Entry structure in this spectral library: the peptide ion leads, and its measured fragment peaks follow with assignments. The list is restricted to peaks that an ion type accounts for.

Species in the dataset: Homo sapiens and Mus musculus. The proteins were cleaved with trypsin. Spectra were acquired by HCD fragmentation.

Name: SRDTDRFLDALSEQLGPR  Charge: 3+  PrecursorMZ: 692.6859
* 120.081 : 634 imm(F)
* 175.119 : 316 y_1
* 299.173 : 173 internal QLG
* 359.165 : 118 b_3
* 366.173 : 149 b_6^2+
* 496.249 : 165 b_8^2+
* 553.763 : 999 b_9^2+
* 575.242 : 164 b_5
* 686.677 : 269 precursor-H2O^3+
* 751.413 : 267 y_13^2+
* 753.864 : 160 b_13^2+
* 786.413 : 287 y_7
* 817.889 : 312 b_14^2+
* 874.422 : 188 b_15^2+
* 916.954 : 284 y_16^2+
* 970.533 : 812 y_9
* 1198.638 : 153 y_11
How sure: very high, 99%

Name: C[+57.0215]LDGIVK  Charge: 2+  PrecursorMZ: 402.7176
* 129.102 : 999 y_1-H2O
* 130.086 : 370 y_1-NH3
* 133.043 : 165 a_1
* 147.113 : 510 y_1
* 246.127 : 369 a_2
* 246.180 : 152 y_2
* 286.141 : 132 internal LDG
* 385.211 : 58 internal DGIV
* 398.277 : 54 y_4-H2O
* 416.288 : 78 y_4
* 531.319 : 223 y_5
* 644.390 : 86 y_6
How sure: very high, 98%